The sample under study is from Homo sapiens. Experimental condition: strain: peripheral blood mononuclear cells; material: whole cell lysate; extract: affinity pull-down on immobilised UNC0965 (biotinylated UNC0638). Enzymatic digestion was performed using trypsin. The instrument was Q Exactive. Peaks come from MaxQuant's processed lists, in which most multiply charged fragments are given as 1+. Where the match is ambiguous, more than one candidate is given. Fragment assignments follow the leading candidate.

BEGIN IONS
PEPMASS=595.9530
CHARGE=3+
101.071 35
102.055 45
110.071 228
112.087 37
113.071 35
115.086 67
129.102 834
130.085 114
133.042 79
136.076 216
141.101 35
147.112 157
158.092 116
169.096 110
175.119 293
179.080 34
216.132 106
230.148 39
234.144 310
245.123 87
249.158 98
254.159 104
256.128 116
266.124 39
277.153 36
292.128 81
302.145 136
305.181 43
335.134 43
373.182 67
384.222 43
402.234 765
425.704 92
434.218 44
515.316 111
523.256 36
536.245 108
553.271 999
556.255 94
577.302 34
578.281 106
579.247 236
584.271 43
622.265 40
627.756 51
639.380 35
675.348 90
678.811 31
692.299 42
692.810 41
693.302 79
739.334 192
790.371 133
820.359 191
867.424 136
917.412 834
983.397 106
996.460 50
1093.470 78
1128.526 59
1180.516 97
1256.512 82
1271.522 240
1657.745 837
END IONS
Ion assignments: 147.11 is y(1), 234.14 is y(2), 305.18 is y(3), 402.23 is y(4), 515.32 is y(5), 675.35 is y(6), 790.37 is y(7), 1657.75 is y(15), 867.42 is b(8), 434.22 is b(8) 2+, 556.26 is b(10) 2+, 1271.52 is b(11), 692.81 is b(12) 2+, 129.10 is y(1)-H2O, 130.09 is y(1)-NH3, 216.13 is y(2)-H2O, 384.22 is y(4)-H2O, 249.16 is y(5)-H2O 2+, 425.70 is b(8)-NH3 2+, 627.76 is b(11)-NH3 2+, 256.13 is int(PAS), 102.06 is imm(E), 112.09 is imm(R-NH3), 133.04 is imm(C(cam))
Best hit: KPRPSEGDEDC(+57.02)LPASK (0.99)
Chemical formula: C73H120N22O28S | Calculated mass: 1784.8363 Da | Explained intensity: 47% | Bond coverage: 9 of 15 | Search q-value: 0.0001 | From protein: Ribonuclease P protein subunit p30 (RPP30, P78346) | Position in protein: 247-262 | Neutral mass: 1784.837 Da | Stretches of unproven order: P2-D8